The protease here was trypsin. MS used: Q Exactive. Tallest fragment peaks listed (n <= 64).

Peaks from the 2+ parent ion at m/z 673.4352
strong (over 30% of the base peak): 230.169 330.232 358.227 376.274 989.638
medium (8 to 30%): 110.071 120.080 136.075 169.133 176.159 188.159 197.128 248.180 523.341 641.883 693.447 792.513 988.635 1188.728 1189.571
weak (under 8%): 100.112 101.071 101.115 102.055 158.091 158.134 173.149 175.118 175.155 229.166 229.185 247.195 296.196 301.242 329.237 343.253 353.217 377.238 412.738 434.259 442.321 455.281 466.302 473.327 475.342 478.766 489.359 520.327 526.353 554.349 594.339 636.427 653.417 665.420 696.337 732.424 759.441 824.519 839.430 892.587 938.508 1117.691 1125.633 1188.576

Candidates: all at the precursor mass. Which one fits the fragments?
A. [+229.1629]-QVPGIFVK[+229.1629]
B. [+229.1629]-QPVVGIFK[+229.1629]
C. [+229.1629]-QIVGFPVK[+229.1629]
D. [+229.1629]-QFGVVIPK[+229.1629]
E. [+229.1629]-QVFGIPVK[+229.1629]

Selected: B, [+229.1629]-QPVVGIFK[+229.1629].

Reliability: very high, 99%
Annotation:
ion	m/z
immonium Q	101.071
immonium F	120.080
cleaved tag	230.169
int PVV	296.196
a1	330.232
int PVVG	353.217
b1	358.227
y1	376.274
b2	455.281
int PVVGI	466.302
y2	523.341
a3	526.353
b3	554.349
y3	636.427
b4	653.417
y4	693.447
y5	792.513
y7	988.635